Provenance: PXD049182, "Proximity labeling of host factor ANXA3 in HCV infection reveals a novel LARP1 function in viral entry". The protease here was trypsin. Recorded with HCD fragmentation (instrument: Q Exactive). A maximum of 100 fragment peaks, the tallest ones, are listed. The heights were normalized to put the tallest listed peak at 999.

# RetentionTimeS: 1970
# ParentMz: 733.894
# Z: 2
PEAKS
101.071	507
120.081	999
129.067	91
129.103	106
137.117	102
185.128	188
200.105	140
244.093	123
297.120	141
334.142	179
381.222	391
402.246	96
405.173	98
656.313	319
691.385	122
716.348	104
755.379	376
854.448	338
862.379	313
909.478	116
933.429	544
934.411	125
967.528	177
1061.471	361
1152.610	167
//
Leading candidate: VSQGQLVVM(ox)QPEK(+8), 99%
PTMs: oxidation on M9 and a heavy SILAC label on K13
Formula: C56[13C]6H107N15[15N]2O21S
Monoisotopic mass: 1465.7690 Da
Explained intensity: 40%
Protein: Protein disulfide-isomerase A4 (PDIA4, P13667)
Labelled peaks: {"101.07": "immonium Q", "137.12": "y1-H2O", "381.22": "y3", "656.31": "y5", "691.39": "y6-CH4SO", "755.38": "y6", "854.45": "y7", "967.53": "y8", "1152.61": "y10"}